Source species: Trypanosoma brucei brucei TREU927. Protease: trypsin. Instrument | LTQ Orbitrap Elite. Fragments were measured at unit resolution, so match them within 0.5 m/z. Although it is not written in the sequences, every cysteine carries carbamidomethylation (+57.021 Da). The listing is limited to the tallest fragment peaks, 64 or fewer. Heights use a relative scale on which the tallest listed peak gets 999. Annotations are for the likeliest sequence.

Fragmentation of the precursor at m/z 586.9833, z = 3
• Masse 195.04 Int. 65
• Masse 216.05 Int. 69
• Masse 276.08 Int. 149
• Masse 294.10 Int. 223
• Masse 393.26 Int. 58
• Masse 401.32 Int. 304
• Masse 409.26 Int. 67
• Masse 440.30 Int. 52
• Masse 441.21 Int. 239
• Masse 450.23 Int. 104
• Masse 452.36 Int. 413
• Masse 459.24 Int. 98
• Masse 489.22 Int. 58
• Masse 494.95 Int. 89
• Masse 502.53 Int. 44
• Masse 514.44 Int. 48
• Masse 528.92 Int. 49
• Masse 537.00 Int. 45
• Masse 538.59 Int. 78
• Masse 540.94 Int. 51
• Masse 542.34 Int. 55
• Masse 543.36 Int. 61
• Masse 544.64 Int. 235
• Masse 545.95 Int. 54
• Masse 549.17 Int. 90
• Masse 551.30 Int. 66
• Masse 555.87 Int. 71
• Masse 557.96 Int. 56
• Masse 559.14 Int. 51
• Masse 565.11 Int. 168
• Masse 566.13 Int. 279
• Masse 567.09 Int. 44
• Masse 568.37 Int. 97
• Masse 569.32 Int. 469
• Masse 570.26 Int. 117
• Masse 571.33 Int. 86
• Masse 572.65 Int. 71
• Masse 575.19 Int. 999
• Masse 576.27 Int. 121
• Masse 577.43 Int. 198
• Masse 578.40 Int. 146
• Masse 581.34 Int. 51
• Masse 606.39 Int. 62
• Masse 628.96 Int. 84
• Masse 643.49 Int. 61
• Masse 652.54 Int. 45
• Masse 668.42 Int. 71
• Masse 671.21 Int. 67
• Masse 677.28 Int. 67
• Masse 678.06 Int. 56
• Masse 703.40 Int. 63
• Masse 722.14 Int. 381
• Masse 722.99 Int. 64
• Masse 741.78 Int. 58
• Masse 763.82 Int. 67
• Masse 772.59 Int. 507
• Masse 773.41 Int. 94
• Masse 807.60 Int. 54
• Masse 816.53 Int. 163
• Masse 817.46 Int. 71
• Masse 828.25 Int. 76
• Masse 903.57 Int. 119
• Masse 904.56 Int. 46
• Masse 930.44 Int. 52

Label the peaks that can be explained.
y6: 703.40
y7^2+ +N: 409.26
y8 +I: 930.44
y10^2+ +PT: 565.11
y11^2+ +K: 628.96
y12^2+ +W: 722.14
y13^2+ +T: 772.59
y14^3+ +T: 549.17
b2 +NT: 216.05
b9^2+: 528.92

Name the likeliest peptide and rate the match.
NTTWKPTINLDNLTK (0.95)

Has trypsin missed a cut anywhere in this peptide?
Missed cleavages: none.

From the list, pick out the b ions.
b2 and b9.